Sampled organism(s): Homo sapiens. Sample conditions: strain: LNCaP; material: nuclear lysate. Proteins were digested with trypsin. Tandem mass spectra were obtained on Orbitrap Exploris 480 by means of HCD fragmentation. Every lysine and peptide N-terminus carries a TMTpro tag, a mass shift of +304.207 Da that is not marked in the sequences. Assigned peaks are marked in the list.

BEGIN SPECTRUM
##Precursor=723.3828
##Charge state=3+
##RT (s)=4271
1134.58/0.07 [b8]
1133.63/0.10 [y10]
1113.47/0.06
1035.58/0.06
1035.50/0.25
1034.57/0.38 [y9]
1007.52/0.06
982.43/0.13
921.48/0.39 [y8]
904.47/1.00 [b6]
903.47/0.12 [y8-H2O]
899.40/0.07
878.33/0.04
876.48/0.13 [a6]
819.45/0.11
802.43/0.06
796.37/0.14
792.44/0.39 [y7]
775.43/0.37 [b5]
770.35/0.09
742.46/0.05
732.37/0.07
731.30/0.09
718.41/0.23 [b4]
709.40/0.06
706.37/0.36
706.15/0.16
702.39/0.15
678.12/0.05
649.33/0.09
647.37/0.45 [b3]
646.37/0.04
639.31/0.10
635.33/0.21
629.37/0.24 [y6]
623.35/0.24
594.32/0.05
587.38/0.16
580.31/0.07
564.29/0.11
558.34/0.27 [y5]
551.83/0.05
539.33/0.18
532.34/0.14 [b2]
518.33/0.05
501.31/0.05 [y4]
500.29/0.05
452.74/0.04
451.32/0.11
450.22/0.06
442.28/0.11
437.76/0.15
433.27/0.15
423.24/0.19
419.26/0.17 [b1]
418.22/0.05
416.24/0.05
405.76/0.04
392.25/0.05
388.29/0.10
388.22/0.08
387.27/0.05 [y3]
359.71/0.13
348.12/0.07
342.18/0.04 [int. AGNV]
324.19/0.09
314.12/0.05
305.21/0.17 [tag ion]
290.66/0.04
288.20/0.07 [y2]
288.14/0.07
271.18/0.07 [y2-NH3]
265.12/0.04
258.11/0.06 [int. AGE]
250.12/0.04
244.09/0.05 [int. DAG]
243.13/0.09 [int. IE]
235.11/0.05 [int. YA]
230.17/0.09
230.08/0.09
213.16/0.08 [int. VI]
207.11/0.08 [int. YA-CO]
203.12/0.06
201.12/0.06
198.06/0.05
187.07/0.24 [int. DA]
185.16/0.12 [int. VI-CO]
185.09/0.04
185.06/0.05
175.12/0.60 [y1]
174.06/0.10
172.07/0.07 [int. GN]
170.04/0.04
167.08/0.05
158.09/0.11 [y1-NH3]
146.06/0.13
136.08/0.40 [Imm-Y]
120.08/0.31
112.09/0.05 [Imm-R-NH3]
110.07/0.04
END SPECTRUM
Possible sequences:
  NIDAGEMVIEYAGNVIR [confident]
Precursor mass error: -0.1 ppm
Explained intensity: 52%
Cleavages seen: 16 of 16
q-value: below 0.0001
Protein: Histone-lysine N-methyltransferase 2A (KMT2A, Q03164)
Neutral mass: 2167.127 Da